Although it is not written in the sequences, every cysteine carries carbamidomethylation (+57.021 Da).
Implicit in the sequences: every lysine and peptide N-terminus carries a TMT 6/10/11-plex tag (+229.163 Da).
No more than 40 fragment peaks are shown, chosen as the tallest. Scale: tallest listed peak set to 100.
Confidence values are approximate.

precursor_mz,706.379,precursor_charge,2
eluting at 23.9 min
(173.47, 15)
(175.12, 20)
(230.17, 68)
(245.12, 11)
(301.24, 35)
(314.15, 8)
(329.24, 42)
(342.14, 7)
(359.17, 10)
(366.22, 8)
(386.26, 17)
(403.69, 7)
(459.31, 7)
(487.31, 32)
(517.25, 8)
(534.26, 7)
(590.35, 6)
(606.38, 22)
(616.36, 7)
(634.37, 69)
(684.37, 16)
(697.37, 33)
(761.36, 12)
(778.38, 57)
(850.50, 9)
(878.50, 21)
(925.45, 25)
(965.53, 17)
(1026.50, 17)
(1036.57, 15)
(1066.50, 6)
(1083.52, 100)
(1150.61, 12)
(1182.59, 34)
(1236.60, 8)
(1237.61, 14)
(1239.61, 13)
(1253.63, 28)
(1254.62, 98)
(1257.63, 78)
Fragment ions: 175.12 is y1, 534.26 is y5, 778.38 is y7, 925.45 is y8, 1026.50 is y9, 1083.52 is y10, 329.24 is b1, 386.26 is b2, 487.31 is b3, 634.37 is b4, 878.50 is b6, 965.53 is b7, 1036.57 is b8, 1150.61 is b9, 245.12 is y2-NH3, 359.17 is y3-NH3, 761.36 is y7-NH3, 1066.50 is y10-NH3, 616.36 is b4-H2O, 301.24 is a1, 459.31 is a3, 606.38 is a4, 850.50 is a6, 697.37 is prec-H2O++, 230.17 is tag ion
Possible peptides:
* VGTFPFSANSR 99%
Modifications: only the fixed ones
Share of listed intensity explained: 66%
Cleavages seen: 9 of 10
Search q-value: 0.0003
Protein: Dihydrolipoamide dehydrogenase (CTHT_0048590, G0SB20)
Residues: 414-424

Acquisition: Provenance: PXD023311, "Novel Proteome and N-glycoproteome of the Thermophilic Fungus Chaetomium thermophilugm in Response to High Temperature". Biological source: Thermochaetoides thermophila. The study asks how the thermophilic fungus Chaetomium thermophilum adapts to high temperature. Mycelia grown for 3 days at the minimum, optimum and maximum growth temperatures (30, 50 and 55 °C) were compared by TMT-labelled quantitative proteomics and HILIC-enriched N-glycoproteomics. Digested with trypsin. Instrument and fragmentation method: Q Exactive Plus, HCD.